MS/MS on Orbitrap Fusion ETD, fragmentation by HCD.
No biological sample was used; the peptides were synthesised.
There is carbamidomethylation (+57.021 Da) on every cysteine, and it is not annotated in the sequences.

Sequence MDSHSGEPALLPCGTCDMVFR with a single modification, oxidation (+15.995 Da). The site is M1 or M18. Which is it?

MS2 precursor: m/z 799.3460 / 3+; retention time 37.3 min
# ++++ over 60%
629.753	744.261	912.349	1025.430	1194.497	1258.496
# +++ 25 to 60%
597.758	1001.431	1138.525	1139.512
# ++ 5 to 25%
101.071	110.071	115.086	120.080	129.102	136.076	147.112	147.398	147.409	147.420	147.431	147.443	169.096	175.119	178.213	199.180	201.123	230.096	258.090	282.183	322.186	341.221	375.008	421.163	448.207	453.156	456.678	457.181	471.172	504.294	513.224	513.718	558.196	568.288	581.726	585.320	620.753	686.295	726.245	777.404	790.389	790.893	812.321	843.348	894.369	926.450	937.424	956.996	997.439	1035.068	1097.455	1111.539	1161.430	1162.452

Modification at M18 explains y(10)(2+) at 629.753, b(9) at 912.349 and b(10) at 1025.430; modification at M1 does not. It sits on M18: MDSHSGEPALLPCGTCDM[Oxidation]VFR.

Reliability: 0.99
Interpreted peaks:
* 175.119 = y(1)
* 322.186 = y(2)
* 568.288 = y(4)
* 843.348 = y(6)
* 1001.431 = y(8)
* 1161.430 = y(9)
* 1258.496 = y(10)
* 629.753 = y(10)(2+)
* 686.295 = y(11)(2+)
* 471.172 = b(4)
* 558.196 = b(5)
* 744.261 = b(7)
* 421.163 = b(8)(2+)
* 912.349 = b(9)
* 456.678 = b(9)(2+)
* 1025.430 = b(10)
* 513.224 = b(10)(2+)
* 1138.525 = b(11)
* 504.294 = y(4)-64
* 937.424 = y(8)-64
* 1097.455 = y(9)-64
* 1194.497 = y(10)-64
* 597.758 = y(10)-64(2+)
* 620.753 = y(10)-18(2+)
* 453.156 = b(4)-18
* 726.245 = b(7)-18
* 997.439 = a(10)
* 169.096 = int PA
* 230.096 = int PC-28
* 258.090 = int PC
* 282.183 = int PAL
* 110.071 = imm H
* 120.080 = imm F
* 457.181 = b(9)(2+) 13C
* 513.718 = b(10)(2+) 13C
* 1139.512 = b(11) 13C
* 1162.452 = y(9) 13C